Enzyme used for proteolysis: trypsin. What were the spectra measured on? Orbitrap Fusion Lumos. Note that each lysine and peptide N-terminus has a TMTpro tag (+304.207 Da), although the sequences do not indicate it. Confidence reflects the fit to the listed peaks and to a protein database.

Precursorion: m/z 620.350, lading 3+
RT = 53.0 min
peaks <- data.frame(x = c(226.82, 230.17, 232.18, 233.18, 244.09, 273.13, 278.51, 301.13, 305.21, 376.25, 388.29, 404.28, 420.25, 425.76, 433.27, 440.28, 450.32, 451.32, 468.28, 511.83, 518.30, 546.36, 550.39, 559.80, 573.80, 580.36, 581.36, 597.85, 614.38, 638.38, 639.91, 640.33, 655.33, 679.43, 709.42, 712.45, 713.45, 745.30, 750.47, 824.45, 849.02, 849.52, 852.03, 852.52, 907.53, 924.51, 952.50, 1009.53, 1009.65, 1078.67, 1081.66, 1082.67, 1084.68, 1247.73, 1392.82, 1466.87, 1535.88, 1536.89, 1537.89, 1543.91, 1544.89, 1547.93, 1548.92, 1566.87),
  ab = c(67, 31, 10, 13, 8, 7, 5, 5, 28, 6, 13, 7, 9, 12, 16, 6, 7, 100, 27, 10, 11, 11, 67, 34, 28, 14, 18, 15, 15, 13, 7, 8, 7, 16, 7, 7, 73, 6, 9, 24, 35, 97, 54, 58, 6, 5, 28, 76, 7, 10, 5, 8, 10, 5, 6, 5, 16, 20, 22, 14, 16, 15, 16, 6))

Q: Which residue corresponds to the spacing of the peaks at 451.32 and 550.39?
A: Peak-to-peak difference 99.07; matches valine (V), residue mass 99.07.

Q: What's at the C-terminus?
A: K = lysine.

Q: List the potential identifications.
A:
#1 YIGADGAGHYVK	0.99

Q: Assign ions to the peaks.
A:
internal GAD: 244.09
whole tag: 305.21
y4²⁺: 425.76
a1: 440.28
y1: 451.32
b1: 468.28
y7²⁺: 518.30
y2: 550.39
b9²⁺: 573.80
b2: 581.36
b3: 638.38
b10²⁺: 655.33
b4: 709.42
y3: 713.45
b5: 824.45
y5: 907.53
a7: 924.51
b7: 952.50
b8: 1009.53